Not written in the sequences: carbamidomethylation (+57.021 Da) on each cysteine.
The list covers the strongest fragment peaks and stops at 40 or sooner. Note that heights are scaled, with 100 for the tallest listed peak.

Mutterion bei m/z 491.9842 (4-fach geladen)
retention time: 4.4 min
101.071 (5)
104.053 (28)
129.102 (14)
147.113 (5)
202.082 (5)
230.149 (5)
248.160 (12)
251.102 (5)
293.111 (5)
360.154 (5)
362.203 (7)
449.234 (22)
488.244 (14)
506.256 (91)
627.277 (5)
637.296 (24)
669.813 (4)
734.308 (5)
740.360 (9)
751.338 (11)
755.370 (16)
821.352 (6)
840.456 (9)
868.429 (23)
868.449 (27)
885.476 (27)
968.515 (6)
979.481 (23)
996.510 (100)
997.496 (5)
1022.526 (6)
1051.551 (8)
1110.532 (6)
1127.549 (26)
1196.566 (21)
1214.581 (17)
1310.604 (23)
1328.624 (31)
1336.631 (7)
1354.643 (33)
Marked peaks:
147.113  y1 +K
248.160  y2 +T
362.203  y3 +N
449.234  y4 +S
506.256  y5 +G
637.296  y6 +M
751.338  y7 +N
755.370  b6
868.449  b7 +I
996.510  b8 +Q
1127.549  b9 +M
1214.581  b10 +S
1328.624  b11 +N
129.102  y1-H2O
230.149  y2-H2O
488.244  y5-H2O
734.308  y7-NH3
821.352  y8-NH3
979.481  b8-NH3
1110.532  b9-NH3
1196.566  b10-H2O
1310.604  b11-H2O
840.456  a7
968.515  a8
202.082  internal SN
627.277  internal PDREE
740.360  internal PDREEI
101.071  immonium Q
104.053  immonium M
Best match: KPDREEIQMSNMGSNTK (high)
Modified residues: none | Molecular formula: C78H133N25O30S2 | Calculated mass: 1963.9092 Da | Intensity explained: 82% | Cleavages seen: 11 of 16 | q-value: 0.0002

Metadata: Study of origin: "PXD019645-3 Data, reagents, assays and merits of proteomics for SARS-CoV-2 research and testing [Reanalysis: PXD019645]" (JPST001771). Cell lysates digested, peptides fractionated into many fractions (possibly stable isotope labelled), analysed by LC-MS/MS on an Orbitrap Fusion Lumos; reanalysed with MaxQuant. Proteins were subjected to digestion with trypsin. Instrument: Orbitrap Fusion Lumos.